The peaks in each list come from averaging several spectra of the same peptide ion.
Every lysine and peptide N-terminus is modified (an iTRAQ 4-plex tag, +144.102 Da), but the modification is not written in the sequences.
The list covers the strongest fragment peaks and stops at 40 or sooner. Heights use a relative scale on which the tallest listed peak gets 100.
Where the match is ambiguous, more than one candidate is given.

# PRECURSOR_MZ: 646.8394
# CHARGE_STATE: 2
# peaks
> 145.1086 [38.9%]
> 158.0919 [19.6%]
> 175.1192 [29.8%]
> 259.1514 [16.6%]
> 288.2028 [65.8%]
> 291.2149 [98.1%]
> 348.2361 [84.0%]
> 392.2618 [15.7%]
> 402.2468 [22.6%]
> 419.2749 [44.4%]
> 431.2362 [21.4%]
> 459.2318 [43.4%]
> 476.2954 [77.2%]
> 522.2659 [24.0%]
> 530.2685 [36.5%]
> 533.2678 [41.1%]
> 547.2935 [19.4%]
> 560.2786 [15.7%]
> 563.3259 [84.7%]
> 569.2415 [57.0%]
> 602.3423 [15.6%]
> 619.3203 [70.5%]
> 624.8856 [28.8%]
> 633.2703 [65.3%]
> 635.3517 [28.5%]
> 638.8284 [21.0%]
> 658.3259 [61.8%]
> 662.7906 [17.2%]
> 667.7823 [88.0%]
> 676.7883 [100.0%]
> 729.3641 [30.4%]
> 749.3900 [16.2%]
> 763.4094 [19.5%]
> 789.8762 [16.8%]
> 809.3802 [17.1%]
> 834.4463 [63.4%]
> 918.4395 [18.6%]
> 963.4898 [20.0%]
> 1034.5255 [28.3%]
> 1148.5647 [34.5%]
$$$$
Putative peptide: NAEAQAFELR (confident)
Modifications: only the fixed ones
Calculated mass: 1291.6642 Da
Matched intensity: 32%
Bonds covered: 8 of 9
Residues the ladder does not order: F7-E8
Annotation: 145.11 = intact tag; 158.09 = y1-NH3; 175.12 = y1; 259.15 = b1; 288.20 = y2; 431.24 = a3; 459.23 = b3; 530.27 = b4; 635.35 = y5; 658.33 = b5; 729.36 = b6; 763.41 = y6; 834.45 = y7; 963.49 = y8; 1034.53 = y9

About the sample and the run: Organism of origin: Plasmodium falciparum. The fragmentation method was HCD.